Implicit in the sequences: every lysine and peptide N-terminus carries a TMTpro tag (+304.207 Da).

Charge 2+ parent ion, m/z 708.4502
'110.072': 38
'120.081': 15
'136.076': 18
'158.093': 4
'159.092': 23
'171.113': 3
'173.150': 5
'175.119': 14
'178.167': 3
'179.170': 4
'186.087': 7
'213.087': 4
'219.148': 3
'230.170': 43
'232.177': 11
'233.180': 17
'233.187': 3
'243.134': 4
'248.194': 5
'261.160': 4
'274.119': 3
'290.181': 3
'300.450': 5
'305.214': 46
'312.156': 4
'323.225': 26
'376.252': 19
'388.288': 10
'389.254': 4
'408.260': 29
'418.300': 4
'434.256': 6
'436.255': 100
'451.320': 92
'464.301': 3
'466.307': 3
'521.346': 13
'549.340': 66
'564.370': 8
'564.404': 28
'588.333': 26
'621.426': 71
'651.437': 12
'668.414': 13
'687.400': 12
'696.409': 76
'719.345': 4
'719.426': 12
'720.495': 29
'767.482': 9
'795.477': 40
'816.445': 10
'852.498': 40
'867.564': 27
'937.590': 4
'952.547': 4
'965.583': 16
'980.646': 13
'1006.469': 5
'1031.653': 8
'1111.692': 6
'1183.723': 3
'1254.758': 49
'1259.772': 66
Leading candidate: MIFVGIK, probability 99%
Theoretical neutral mass: 1414.8867 Da
Bond coverage: 6 of 6
Species: Homo sapiens
Observed mass: 1414.886 Da
Marked peaks:
- immonium F, 120.081
- GI internal, 171.113
- IF internal, 261.160
- cleaved tag, 305.214
- a1, 408.260
- b1, 436.255
- y1, 451.320
- a2, 521.346
- b2, 549.340
- y2, 564.404
- y3, 621.426
- a3, 668.414
- b3, 696.409
- y4, 720.495
- a4, 767.482
- b4, 795.477
- b5, 852.498
- y5, 867.564
- a6, 937.590
- b6, 965.583
- y6, 980.646

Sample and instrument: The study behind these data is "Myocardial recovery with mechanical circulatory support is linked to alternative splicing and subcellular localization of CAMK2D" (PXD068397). Derived from Homo sapiens. The proteins were cleaved with trypsin. These spectra were measured on Q Exactive HF-X. Note that fragments of known charge are reported as if singly charged.